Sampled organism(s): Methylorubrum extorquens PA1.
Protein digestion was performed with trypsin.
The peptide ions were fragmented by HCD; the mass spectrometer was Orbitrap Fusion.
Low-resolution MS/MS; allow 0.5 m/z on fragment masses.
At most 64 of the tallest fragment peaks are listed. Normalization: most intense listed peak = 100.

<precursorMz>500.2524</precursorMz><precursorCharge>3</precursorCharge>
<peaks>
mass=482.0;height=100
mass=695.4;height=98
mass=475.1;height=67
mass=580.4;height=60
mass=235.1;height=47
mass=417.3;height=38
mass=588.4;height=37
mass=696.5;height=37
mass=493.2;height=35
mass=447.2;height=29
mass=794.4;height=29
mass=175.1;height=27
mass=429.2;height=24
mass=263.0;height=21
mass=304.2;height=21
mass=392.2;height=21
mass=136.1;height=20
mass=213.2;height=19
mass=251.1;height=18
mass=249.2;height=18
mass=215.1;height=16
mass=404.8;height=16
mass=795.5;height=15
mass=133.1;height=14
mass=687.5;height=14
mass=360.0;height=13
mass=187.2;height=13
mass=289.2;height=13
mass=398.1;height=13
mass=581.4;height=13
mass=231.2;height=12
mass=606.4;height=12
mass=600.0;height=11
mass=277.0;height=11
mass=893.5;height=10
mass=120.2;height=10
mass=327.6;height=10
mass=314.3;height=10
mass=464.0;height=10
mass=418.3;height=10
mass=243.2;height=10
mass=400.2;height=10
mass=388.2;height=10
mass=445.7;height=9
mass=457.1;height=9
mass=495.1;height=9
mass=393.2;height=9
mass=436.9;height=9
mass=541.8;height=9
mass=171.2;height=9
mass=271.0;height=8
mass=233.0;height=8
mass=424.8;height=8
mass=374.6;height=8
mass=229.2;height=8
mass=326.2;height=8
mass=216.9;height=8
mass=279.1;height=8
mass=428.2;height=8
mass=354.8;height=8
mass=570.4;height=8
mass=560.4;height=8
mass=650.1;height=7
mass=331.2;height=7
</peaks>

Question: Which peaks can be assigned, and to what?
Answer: 175.1 y(1), 304.2 y(2), 417.3 y(3), 580.4 y(4), 695.4 y(5), 794.4 y(6), 398.1 y(6)^2, 893.5 y(7), 447.2 y(7)^2, 392.2 b(3), 493.2 b(4), 606.4 b(5), 541.8 b(9)^2, 475.1 b(4)-H2O, 588.4 b(5)-H2O, 235.1 a(2), 120.2 immonium F, 136.1 immonium Y, 418.3 y(3) iso1, 581.4 y(4) iso1, 696.5 y(5) iso1, 795.5 y(6) iso1

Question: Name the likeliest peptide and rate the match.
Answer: DFETIVVDYIER - 99%

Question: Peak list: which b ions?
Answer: b3, b4, b5 and b9.